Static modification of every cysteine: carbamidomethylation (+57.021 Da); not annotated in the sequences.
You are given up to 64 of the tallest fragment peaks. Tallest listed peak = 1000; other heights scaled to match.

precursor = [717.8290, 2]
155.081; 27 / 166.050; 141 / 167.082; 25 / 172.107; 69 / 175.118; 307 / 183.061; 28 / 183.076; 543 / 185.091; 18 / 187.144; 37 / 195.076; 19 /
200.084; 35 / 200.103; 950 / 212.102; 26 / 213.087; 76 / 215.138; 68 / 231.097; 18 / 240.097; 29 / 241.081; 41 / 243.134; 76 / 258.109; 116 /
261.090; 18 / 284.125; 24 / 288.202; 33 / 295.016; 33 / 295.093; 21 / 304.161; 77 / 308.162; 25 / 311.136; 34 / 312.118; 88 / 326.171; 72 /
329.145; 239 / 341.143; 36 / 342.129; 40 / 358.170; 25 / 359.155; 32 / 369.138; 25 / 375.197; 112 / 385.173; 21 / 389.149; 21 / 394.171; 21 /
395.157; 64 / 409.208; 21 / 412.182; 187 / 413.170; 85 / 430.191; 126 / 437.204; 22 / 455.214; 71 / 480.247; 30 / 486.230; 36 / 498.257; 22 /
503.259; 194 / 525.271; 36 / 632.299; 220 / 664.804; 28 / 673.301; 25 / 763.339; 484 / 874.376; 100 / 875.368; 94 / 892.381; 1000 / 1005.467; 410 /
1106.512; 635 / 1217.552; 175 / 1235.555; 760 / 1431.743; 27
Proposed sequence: AQETIEMEQAER
Estimated confidence: almost certain, 99%
PTMs: none
Monoisotopic mass: 1433.6457 Da
Bond coverage: 10 of 11
Protein's organism: Ruegeria pomeroyi
Fragment ions: 175.12 = y1; 304.16 = y2; 375.20 = y3; 503.26 = y4; 632.30 = y5; 763.34 = y6; 892.38 = y7; 1005.47 = y8; 1106.51 = y9; 1235.56 = y10; 200.10 = b2; 329.15 = b3; 430.19 = b4; 358.17 = y3-NH3; 486.23 = y4-NH3; 874.38 = y7-H2O; 1217.55 = y10-H2O; 673.30 = y11-H2O++; 183.08 = b2-NH3; 311.14 = b3-H2O; 312.12 = b3-NH3; 412.18 = b4-H2O; 413.17 = b4-NH3; 525.27 = b5-H2O; 172.11 = a2; 187.14 = internal TI-CO; 213.09 = internal ET-H2O; 215.14 = internal TI; 231.10 = internal ET; 240.10 = internal QE-H2O; 243.13 = internal IE; 258.11 = internal QE; 261.09 = internal EM; 341.14 = internal QET-H2O; 359.16 = internal QET; 389.15 = internal MEQ

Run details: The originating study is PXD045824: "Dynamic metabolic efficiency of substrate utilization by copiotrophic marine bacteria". Species in the dataset: Alteromonas macleodii and Ruegeria pomeroyi DSS-3. The sample: strain: DSS-3; material: cells; medium: acetate. enzyme=trypsin. The peptides were measured on Orbitrap Fusion.